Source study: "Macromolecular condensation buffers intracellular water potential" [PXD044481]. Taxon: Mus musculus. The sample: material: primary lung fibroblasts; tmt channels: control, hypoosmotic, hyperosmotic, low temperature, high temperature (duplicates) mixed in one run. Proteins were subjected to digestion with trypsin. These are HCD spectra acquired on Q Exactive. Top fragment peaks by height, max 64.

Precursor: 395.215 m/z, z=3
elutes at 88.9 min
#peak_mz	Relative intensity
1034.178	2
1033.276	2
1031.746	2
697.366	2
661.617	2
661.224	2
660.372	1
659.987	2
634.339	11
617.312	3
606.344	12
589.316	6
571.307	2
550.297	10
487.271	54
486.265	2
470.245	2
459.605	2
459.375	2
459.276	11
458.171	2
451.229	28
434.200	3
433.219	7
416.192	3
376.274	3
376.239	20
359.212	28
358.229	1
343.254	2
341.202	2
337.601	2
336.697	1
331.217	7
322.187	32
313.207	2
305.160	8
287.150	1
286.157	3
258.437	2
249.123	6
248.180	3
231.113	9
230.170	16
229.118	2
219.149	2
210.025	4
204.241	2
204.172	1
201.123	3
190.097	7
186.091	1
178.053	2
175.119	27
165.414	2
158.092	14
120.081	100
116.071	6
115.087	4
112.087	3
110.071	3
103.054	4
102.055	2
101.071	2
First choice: (+229.16)-EQFVEFR (almost certain)
Modifications: a TMT 6/10/11-plex tag on the N-terminus | Matched intensity: 76% | Cleavages seen: 6 of 6 | Protein match: Calumenin (Calu, O35887) | Position in protein: 235-241 | Precursor neutral mass: 1182.623 Da | Order taken from the database: none
Marked peaks:
immonium Q: 101.071
immonium E: 102.055
immonium R-NH3: 112.087
immonium F: 120.081
y1-NH3: 158.092
y1: 175.119
int VE-CO: 201.123
int VE: 229.118
intact tag: 230.170
y2-NH3: 305.160
y2: 322.187
a1: 331.217
b1: 359.212
y3-H2O: 433.219
y3-NH3: 434.200
y3: 451.229
a2: 459.276
b2-NH3: 470.245
b2: 487.271
y4: 550.297
a3: 606.344
b3-NH3: 617.312
b3: 634.339
y5: 697.366